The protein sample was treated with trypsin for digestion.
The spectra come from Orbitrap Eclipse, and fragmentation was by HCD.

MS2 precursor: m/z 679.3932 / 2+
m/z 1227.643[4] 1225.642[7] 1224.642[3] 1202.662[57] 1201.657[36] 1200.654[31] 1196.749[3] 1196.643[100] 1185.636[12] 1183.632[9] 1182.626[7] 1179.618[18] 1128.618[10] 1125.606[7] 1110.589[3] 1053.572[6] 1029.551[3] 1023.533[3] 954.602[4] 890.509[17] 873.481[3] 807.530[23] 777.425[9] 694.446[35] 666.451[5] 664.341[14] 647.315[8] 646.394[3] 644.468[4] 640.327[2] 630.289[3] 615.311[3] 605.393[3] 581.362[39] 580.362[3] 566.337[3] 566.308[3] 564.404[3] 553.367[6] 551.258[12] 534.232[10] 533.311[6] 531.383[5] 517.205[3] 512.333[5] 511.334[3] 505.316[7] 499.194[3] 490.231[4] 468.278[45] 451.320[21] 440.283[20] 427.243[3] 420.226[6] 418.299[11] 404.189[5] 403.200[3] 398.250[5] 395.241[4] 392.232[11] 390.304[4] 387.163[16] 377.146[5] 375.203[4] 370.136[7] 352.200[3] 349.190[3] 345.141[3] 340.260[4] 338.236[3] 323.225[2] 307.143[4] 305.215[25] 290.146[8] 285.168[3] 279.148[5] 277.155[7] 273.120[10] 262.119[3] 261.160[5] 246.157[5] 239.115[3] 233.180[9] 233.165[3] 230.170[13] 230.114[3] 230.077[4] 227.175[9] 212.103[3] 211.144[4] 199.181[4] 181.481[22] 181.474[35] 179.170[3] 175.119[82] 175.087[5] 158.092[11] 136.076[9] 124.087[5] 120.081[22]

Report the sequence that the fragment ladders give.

The precursor, m/z 679.3932 with charge state 2+, has neutral mass 1356.772 Da.

y fragments, read from the C-terminus, starting with one water and one proton (19.018):
y1 175.119: +156.101 = R
y2 290.146: +115.027 = D
y3 404.189: +114.043 = N
y4 551.258: +147.069 = F
y5 664.341: +113.083 = L/I
y6 777.425: +113.084 = L/I
y7 890.509: +113.084 = L/I
Intact peptide (MH+) less the final y ion: 467.27 = Y with the terminal +304.21

Start at 1.007 (a proton) and follow the b series from the N-terminus:
b1 468.278: +467.271 = Y with the terminal +304.21
b2 581.362: +113.084 = L/I
b3 694.446: +113.084 = L/I
b4 807.530: +113.084 = L/I
b5 954.602: +147.072 = F
Remainder from the last b ion to MH+ minus water: 385.17 = a gap that this step does not resolve

Peptide matched to the spectrum: [TMTpro]-YLILFNDR, computed mass 1356.773 Da. Telling L from I takes more than these masses.

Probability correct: 99%
Explained peaks: y1 175.119 | b1 468.278 | b2 581.362 | b3 694.446 | tag ion 305.215 | b4 807.530 | imm(F) 120.081 | a1 440.283 | y7 890.509 | y3-NH3 387.163 | y5 664.341 | y4 551.258 | y1-NH3 158.092 | y4-NH3 534.232 | y2-NH3 273.120 | y6 777.425 | imm(Y) 136.076 | y5-NH3 647.315 | y2 290.146 | a2 553.367 | y3 404.189 | a3 666.451 | int(FND) 377.146 | int(LFN) 375.203 | int(LIL) 340.260 | b5 954.602 | int(LFND) 490.231 | y7-NH3 873.481